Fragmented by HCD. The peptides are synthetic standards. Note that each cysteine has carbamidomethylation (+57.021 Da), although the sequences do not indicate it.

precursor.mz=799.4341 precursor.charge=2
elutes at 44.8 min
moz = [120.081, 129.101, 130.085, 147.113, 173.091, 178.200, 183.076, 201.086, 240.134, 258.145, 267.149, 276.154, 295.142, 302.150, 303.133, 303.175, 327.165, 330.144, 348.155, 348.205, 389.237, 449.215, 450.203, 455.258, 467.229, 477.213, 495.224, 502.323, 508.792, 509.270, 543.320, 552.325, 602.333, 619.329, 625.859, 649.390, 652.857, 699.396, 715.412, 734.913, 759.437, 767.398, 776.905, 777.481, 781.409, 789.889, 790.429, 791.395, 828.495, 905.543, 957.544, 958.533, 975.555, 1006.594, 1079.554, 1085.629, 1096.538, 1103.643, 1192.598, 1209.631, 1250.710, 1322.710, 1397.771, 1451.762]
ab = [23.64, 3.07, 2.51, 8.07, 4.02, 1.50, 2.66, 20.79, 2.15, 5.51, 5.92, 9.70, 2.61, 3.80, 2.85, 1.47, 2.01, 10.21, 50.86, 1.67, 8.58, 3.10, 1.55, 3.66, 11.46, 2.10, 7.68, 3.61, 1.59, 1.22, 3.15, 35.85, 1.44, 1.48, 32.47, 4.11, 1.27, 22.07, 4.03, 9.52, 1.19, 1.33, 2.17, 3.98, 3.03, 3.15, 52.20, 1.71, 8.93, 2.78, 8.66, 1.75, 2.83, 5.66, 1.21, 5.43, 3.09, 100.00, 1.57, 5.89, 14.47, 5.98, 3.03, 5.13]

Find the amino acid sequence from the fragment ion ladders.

Given a precursor m/z of 799.4341 and a charge of 2+, the neutral mass equals 1596.854 Da.

Series: y; read from: C-terminus; start: water plus a proton (19.018):
y1 147.113: +128.095 = K
y2 276.154: +129.041 = E
y3 389.237: +113.083 = L/I
y4 502.323: +113.086 = L/I
y5 649.390: +147.067 = F
y6 777.481: +128.091 = K
y7 905.543: +128.062 = Q
y8 1006.594: +101.051 = T
y9 1103.643: +97.049 = P
y10 1250.710: +147.067 = F
y11 1397.771: +147.061 = F
Beyond the last y ion, up to the whole peptide (MH+): 200.09 = a gap consistent with A + E

Start at 1.007 (a proton) and follow the b series from the N-terminus:
b2 201.086: +200.079 = a gap consistent with A + E
b3 348.155: +147.069 = F
b4 495.224: +147.069 = F
b(n) 1096.538: +601.314 = a stretch of undetermined residues
b(n) 1209.631: +113.093 = L/I
b(n) 1322.710: +113.079 = L/I
b(n) 1451.762: +129.052 = E
From the final b ion to the full peptide (MH+, water subtracted): 128.09 = K

Result: [gap 200.079]FFPTQKFLLEK, incomplete where a mass is shown. I and L are not distinguished.

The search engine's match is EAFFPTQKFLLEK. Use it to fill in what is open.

200.079 = EA (calculated 200.080)
Total: 1596.855 Da calculated, 1596.854 Da from the precursor.

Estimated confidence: very high, 99%
Identified fragments:
immonium F	120.081
y1-H2O	129.101
y1-NH3	130.085
y1	147.113
a2	173.091
b2-H2O	183.076
b2	201.086
y2-H2O	258.145
internal-FF-CO	267.149
y2	276.154
internal-FF	295.142
internal-PTQ	327.165
b3-H2O	330.144
b3	348.155
y3	389.237
internal-PTQK	455.258
a4	467.229
b4-H2O	477.213
b4	495.224
y4	502.323
y9-H2O++	543.320
y9++	552.325
y10++	625.859
y5	649.390
b11-H2O++	652.857
y11++	699.396
internal-PTQKFL	715.412
y12++	734.913
y6	777.481
precursor-H2O++	790.429
y7	905.543
y8	1006.594
y9-H2O	1085.629
b9	1096.538
y9	1103.643
b10-NH3	1192.598
b10	1209.631
y10	1250.710
b11	1322.710
y11	1397.771
b12	1451.762